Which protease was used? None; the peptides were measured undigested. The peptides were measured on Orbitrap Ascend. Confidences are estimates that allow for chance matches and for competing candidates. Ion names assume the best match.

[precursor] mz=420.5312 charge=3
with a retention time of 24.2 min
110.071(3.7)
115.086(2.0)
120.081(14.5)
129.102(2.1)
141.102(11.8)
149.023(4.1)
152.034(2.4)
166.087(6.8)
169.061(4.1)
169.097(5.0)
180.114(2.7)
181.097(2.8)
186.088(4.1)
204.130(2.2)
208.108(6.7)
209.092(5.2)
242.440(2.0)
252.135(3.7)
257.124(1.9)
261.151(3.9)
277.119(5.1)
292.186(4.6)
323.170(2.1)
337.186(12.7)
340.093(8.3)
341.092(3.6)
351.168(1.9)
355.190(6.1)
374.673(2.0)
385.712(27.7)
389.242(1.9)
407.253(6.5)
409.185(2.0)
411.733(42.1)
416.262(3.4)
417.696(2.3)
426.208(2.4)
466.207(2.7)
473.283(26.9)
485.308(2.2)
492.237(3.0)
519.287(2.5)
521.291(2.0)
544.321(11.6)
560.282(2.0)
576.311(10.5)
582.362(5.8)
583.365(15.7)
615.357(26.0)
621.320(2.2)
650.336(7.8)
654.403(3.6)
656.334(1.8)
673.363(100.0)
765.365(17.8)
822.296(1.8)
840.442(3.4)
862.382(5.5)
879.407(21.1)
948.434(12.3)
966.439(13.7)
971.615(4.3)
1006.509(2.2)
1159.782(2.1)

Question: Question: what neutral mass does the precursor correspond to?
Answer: The calculation (m/z − 1.00728) × 3 returns 1258.572 Da.

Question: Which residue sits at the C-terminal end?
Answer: Phenylalanine, i.e. F.

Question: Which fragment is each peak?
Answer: 166.087 is y1, 407.253 is b3, 204.130 is b3^2, 521.291 is b4, 261.151 is b4^2, 650.336 is b5, 765.365 is b6, 879.407 is b7, 966.439 is b8, 277.119 is y2-NH3, 389.242 is b3-H2O, 374.673 is b6-NH3^2, 862.382 is b7-NH3, 948.434 is b8-H2O, 110.071 is imm H, 120.081 is imm F

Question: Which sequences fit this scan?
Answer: RIHNEDNSQF
How sure: firm, 99%
Apparently also in the isolation window: QPAAGGRAL [z=2] - 416.262 is y4, 473.283 is y5, 544.321 is y6, 615.357 is y7